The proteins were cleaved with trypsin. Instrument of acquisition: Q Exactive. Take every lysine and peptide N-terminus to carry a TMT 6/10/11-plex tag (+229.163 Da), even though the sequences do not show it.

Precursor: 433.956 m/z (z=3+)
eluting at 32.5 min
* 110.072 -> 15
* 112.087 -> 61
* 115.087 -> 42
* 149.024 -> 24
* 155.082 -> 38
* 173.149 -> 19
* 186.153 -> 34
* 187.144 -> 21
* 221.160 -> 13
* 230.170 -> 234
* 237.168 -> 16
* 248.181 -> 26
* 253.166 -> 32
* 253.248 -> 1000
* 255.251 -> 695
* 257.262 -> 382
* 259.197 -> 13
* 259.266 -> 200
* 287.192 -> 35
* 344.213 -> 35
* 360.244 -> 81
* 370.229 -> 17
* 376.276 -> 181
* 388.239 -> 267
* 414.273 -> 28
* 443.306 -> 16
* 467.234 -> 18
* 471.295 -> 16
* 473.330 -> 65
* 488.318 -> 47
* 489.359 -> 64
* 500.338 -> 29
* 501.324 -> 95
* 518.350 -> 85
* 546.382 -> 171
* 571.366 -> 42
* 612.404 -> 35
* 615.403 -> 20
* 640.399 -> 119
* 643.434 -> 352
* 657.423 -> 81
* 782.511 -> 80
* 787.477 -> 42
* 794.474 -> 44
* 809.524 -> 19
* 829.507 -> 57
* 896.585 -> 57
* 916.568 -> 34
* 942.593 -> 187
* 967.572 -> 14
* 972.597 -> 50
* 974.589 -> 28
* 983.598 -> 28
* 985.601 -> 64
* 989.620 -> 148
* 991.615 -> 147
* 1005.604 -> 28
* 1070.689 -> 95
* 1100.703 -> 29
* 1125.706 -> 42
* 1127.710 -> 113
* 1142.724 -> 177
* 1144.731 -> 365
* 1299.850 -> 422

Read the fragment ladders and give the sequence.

For the precursor at m/z 433.956 in charge state 3+, the neutral mass is 1298.846 Da.

Reading from the C-terminal end, the y series starts at water plus a proton (19.018):
y1 376.276: +357.258 = K(+229.16)
y2 489.359: +113.083 = L/I
y3 546.382: +57.023 = G
y4 643.434: +97.052 = P
The last y ion falls 656.42 short of MH+, which corresponds to a gap that this step does not resolve

Beginning at a proton (1.007), read the b ions from the N-terminus:
b1 287.192: +286.185 = G with the terminal +229.16
b2 388.239: +101.047 = T
b3 501.324: +113.085 = L/I
b4 657.423: +156.099 = R

Sequence matched: GTIRPGLK (theoretical mass 1298.844 Da). The steps do not tell L from I, so the letters chosen there are not shown by the ladders.

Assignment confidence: 99%
Fragment ions:
112.087	immonium R-NH3
230.170	cleaved tag
259.197	a1
287.192	b1
360.244	a2
370.229	b2-H2O
376.276	y1
388.239	b2
473.330	a3
489.359	y2
501.324	b3
546.382	y3
640.399	b4-NH3
643.434	y4
657.423	b4
782.511	y5-NH3
794.474	b6-NH3
1299.850	parent